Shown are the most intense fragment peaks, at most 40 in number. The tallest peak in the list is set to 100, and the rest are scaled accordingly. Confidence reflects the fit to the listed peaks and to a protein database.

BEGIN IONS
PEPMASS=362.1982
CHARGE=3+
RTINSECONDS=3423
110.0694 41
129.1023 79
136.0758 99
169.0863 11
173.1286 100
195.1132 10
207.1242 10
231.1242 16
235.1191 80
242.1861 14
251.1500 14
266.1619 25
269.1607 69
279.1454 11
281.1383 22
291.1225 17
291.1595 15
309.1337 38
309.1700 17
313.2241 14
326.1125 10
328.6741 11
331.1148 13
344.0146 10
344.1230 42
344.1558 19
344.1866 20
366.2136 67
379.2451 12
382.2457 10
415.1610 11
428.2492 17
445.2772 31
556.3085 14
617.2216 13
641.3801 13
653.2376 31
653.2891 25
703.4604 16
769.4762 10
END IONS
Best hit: KLADQYPHL
P(correct): 99%
Modifications: none
Molecular formula: C50H77N13O14
Matched intensity: 32%
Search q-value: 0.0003
Measured neutral mass: 1083.573 Da
Residues whose order the peaks leave open: K1-L2, H8-L9
Assigned peaks: 269.1607 [y2], 366.2136 [y3], 242.1861 [b2], 313.2241 [b3], 428.2492 [b4], 556.3085 [b5], 251.1500 [y2-H2O], 110.0694 [Imm-H], 136.0758 [Imm-Y]

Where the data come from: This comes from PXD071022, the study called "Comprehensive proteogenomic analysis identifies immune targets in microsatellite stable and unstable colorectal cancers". Species: Homo sapiens. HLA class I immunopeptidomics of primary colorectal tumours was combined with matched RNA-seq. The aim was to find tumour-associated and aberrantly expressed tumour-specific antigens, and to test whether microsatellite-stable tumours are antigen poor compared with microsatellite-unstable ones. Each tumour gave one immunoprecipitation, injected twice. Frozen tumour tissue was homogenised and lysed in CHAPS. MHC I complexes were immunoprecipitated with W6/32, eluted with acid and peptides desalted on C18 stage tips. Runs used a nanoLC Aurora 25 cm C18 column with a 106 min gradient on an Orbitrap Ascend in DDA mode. Recorded for this sample: material: primary tumor tissue (rectum); clinical group: rectum adenocarcinoma; extract: HLA class I peptides (W6/32 immunoprecipitation). Protease: none. Mass spectrometer: Orbitrap Ascend.